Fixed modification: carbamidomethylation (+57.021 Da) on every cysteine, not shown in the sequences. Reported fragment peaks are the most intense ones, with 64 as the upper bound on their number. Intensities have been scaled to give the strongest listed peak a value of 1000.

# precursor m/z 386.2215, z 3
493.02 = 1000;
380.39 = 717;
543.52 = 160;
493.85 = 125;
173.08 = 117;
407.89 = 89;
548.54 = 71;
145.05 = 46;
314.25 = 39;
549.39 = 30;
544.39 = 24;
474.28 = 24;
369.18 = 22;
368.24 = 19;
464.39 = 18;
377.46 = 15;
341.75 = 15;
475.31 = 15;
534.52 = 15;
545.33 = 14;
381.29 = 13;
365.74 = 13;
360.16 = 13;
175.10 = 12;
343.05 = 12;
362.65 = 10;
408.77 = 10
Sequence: ATGLPWDLRK
Probability correct: 0.90
PTMs: none | Elemental formula: C53H85N15O14 | Explained intensity: 80% | Backbone bonds with an ion: 3 of 9 | Protein: NADH-quinone oxidoreductase subunit D (nuoD, U1FBF2) | Organism: Cutibacterium granulosum | Measured neutral mass: 1155.643 Da | Order not shown by the fragments: G3-L4, P5-K10
Peak labels: 493.02 [y8(2+)], 380.39 [precursor-H2O(3+)], 543.52 [y9(2+)], 173.08 [b2], 407.89 [y6(2+)], 145.05 [a2]

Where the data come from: The material is from Cutibacterium granulosum DSM 20700. The digest was prepared with trypsin. Tandem mass spectra were obtained on Orbitrap Fusion Lumos by means of CID fragmentation. The fragment scans are low resolution (about ±0.5 m/z).